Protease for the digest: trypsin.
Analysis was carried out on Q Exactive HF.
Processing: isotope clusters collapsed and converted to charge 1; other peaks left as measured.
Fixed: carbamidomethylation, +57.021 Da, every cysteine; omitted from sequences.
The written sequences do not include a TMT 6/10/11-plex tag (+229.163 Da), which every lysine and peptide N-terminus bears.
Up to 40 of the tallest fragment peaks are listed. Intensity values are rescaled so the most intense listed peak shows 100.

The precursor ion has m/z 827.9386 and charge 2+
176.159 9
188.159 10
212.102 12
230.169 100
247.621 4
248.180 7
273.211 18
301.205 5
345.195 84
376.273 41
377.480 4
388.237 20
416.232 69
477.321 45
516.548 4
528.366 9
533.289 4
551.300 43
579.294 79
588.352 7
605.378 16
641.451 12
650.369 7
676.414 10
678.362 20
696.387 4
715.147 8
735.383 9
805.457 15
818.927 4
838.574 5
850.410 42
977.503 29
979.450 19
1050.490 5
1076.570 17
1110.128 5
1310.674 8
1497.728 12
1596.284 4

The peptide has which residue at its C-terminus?
Lysine, symbol K.

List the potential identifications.
DAYVGDEAQTK
Estimated confidence: firm

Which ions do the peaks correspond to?
230.169: whole tag, 345.195: b1+, 376.273: y1+, 388.237: a2+, 416.232: b2+, 477.321: y2+, 551.300: a3+, 579.294: b3+, 588.352: y3-NH3+, 605.378: y3+, 650.369: a4+, 676.414: y4+, 678.362: b4+, 735.383: b5+, 805.457: y5+, 818.927: parent-H2O++, 850.410: b6+, 977.503: y7+, 979.450: b7+, 1050.490: b8+, 1076.570: y8+, 1310.674: y10+

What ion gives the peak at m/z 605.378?
The peak at m/z 605.378 is the ion y3+, which here means the last 3 residues (QTK), charge 1+.